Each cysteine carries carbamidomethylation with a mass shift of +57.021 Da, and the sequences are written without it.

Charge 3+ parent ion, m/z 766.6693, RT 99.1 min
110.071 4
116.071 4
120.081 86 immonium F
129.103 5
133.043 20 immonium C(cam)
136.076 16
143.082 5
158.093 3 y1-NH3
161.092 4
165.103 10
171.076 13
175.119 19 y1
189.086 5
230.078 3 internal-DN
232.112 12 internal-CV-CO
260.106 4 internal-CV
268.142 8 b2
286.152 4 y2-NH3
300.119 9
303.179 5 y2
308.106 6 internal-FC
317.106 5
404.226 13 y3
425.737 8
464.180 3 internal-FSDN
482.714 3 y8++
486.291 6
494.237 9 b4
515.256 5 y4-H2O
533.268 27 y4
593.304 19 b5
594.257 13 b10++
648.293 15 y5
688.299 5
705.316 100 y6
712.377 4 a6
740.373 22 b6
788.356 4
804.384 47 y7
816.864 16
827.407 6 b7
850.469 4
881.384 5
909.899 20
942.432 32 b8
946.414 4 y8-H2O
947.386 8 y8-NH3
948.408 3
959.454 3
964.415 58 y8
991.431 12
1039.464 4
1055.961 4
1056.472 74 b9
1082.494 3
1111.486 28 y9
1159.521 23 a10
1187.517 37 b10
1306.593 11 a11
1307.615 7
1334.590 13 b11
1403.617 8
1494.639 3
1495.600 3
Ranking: {"[-17.0265]-QRPEVFSDNMFCVGDETQR": "99%"}
Calculated mass: 2296.9841 Da | Precursor mass error: +0.8 ppm | Share of listed intensity explained: 79% | Bonds covered: 16 of 18

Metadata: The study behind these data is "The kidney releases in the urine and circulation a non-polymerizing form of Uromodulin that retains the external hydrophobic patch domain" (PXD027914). Sample: Homo sapiens. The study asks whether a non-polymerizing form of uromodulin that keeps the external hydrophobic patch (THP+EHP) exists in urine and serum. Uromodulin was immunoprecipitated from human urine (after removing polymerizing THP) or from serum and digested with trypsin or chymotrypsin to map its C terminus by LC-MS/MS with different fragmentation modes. Recorded for this sample: material: urine; method: Orbitrap Exploris 480, FAIMS 3 compensation voltages, 180 min gradient. The peptides result from digestion with trypsin. These are HCD spectra.